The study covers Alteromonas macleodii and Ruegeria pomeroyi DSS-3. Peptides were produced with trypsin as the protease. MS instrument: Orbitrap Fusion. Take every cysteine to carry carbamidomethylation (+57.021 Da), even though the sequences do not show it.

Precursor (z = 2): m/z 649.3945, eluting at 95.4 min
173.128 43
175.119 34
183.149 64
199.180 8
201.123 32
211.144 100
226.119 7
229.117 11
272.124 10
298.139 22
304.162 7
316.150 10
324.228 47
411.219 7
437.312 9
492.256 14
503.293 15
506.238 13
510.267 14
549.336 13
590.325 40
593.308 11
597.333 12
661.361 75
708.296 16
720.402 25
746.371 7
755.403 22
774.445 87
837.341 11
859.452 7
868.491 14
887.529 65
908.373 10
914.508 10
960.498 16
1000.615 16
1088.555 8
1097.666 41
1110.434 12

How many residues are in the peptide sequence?
It contains 13 residues.

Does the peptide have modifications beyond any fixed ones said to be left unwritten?
No, there is none to report.

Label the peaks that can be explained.
173.128: a2, 175.119: y1, 183.149: internal-PL-CO, 201.123: b2, 211.144: internal-PL, 324.228: internal-PLI, 437.312: internal-PLIL, 503.293: y5, 549.336: y11^2, 590.325: y6, 661.361: y7, 774.445: y8, 887.529: y9, 1000.615: y10, 1097.666: y11

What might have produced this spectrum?
  TVPLILASGSAIR (confidence 99%)
Further peaks fit a co-eluting peptide: DLSIIGTPPIDR, 2+, precursor 648.86. Ions: 229.117: b2, 316.150: b3, 597.333: y5, 755.403: y7, 868.491: y8